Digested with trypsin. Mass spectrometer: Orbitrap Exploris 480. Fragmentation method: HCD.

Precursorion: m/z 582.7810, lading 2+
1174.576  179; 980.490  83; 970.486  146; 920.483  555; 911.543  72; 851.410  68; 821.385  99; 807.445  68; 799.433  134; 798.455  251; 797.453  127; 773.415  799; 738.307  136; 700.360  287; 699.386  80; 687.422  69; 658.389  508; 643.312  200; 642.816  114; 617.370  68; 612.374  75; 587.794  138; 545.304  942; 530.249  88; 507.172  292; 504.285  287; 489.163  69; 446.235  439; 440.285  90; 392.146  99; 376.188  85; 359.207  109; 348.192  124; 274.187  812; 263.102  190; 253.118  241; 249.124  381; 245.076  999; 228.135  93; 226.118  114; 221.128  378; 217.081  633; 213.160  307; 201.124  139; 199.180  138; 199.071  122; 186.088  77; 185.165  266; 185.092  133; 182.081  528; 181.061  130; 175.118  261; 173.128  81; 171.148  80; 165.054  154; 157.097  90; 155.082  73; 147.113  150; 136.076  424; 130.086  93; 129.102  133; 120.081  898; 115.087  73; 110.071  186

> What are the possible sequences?
DEFDIVGDVR (confident)

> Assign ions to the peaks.
- Imm-F, 120.08
- int(VG-CO), 129.10
- int(VG), 157.10
- y1, 175.12
- int(IV-CO), 185.17
- int(IV), 213.16
- a2, 217.08
- b2, 245.08
- int(FD), 263.10
- y2, 274.19
- int(FDI), 376.19
- b3, 392.15
- y4, 446.24
- b4-H2O, 489.16
- b4, 507.17
- y5, 545.30
- y6, 658.39
- y7, 773.42
- y8, 920.48

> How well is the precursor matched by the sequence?
The calculated m/z equals 582.7802; accordingly, the error equals +1.4 ppm.

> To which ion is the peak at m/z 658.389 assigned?
What appears at m/z 658.389 is y6, namely the last 6 residues (IVGDVR), charge 1+.

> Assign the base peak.
m/z 245.076, ion b2, the first 2 residues (DE), charge 1+.